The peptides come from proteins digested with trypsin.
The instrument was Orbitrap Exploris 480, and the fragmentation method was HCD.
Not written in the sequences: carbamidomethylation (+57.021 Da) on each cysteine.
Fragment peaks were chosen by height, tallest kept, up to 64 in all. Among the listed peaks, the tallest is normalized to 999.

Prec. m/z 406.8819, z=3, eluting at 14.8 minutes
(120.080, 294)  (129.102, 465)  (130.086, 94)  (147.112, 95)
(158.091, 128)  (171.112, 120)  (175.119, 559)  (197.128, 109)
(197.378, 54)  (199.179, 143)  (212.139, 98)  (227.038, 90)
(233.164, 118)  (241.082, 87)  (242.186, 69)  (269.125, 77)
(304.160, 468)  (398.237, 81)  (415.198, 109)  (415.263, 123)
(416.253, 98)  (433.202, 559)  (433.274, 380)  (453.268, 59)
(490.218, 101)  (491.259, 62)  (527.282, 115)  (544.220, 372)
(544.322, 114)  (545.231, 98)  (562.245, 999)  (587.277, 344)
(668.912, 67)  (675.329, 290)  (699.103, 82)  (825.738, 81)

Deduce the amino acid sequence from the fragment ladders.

Given a precursor m/z of 406.8819 and a charge of 3+, the neutral mass equals 1217.624 Da.

y series (read from the C-terminus; start 19.018, water plus a proton):
y1 175.119: +156.101 = R
y2 304.160: +129.041 = E
y3 433.202: +129.042 = E
y4 562.245: +129.043 = E
y5 675.329: +113.084 = L/I
MH+ - last y ion: 543.30 = a stretch that the mass alone does not identify

Here is the b series, read from the N-terminus and starting from a proton (1.007):
b2 242.186: +241.179 = a gap that fits K + L/I (order open)
b4 416.253: +174.067 = possibly S + S

b 416.253 plus y 675.329 differs from the neutral mass plus two protons by 128.06 = Q

Putting the steps together: [gap 241.179][gap 174.067]QLEEER. This is not a full sequence. Mass does not tell L from I, so L stands for either.

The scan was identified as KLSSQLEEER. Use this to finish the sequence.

- KL: calculated 241.179, observed 241.179
- SS: calculated 174.064, observed 174.067
Calculated mass 1217.625 Da; observed 1217.624 Da.

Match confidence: very high, 99%
Matched peaks: 158.09 y1-NH3, 175.12 y1, 242.19 b2, 304.16 y2, 398.24 b4-H2O, 415.20 y3-H2O, 416.25 b4, 433.20 y3, 527.28 b5-NH3, 562.25 y4, 675.33 y5